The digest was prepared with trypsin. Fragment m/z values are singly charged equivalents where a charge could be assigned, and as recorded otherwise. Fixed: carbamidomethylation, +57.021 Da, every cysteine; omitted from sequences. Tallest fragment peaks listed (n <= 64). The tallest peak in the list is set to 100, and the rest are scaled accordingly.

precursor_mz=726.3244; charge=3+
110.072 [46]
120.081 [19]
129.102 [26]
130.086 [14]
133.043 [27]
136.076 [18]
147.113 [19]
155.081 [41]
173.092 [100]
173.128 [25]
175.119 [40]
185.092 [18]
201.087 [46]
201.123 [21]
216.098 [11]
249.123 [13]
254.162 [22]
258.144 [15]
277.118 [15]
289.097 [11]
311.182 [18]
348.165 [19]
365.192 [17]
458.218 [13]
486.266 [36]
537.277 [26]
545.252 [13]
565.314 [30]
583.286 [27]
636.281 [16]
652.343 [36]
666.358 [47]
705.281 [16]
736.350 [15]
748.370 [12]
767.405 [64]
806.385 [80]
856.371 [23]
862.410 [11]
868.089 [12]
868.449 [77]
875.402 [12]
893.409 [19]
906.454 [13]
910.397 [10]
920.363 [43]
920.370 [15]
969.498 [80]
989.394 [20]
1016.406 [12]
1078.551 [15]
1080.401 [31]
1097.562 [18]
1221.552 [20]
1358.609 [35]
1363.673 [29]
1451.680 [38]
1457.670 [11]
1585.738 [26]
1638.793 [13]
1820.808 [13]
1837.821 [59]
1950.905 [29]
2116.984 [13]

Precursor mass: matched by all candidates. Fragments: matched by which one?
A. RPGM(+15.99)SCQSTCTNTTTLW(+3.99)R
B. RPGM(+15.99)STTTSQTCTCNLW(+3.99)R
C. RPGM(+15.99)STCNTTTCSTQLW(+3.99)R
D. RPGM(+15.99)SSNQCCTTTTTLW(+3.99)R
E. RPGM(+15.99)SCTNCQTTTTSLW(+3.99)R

Which one? E, RPGM(+15.99)SCTNCQTTTTSLW(+3.99)R.

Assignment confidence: 85%
Peak identities: 969.50 -> y8+, 868.45 -> y7+, 767.41 -> y6+, 666.36 -> y5+, 175.12 -> y1+, 1080.40 -> b9+, 565.31 -> y4+, 133.04 -> imm. C(cam), 856.37 -> b8-CH4SO+, 254.16 -> b2+, 348.17 -> y2-NH3+, 311.18 -> b3+, 1097.56 -> y9+, 365.19 -> y2+, 705.28 -> b6+, 920.37 -> b8+, 458.22 -> b4+, 545.25 -> b5+, 1016.41 -> b9-CH4SO+